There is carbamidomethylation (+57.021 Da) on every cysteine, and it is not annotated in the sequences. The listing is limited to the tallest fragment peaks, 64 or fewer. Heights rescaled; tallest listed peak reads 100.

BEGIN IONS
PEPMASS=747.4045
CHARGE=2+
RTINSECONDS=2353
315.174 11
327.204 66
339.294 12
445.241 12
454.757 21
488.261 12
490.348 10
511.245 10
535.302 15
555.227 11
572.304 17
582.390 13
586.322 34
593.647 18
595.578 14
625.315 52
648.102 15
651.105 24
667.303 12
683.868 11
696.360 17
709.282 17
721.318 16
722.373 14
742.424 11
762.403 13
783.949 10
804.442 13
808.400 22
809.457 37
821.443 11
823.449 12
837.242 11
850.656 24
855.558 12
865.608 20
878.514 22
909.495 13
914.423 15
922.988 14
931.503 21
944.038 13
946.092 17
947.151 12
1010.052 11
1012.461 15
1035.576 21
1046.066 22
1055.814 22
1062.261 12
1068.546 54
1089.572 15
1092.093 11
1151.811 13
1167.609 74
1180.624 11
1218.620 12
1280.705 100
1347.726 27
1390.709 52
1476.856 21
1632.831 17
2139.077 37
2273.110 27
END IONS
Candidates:
  NVLVCVLAHHFGK (confidence 99%)
Calculated monoisotopic mass: 1492.7973 Da
Protein's organism: Homo sapiens
Peptide ends: one end was not made by the enzyme
Assignments: {"327.204": "b3", "454.757": "y8++", "488.261": "y4", "572.304": "b10++", "625.315": "y5", "696.360": "y6", "809.457": "y7", "1068.546": "y9", "1167.609": "y10", "1280.705": "y11", "1347.726": "b12"}

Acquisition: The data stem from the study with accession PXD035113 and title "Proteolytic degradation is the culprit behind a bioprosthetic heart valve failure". The sample was sourced from Homo sapiens. enzyme=trypsin. Instrument | maXis.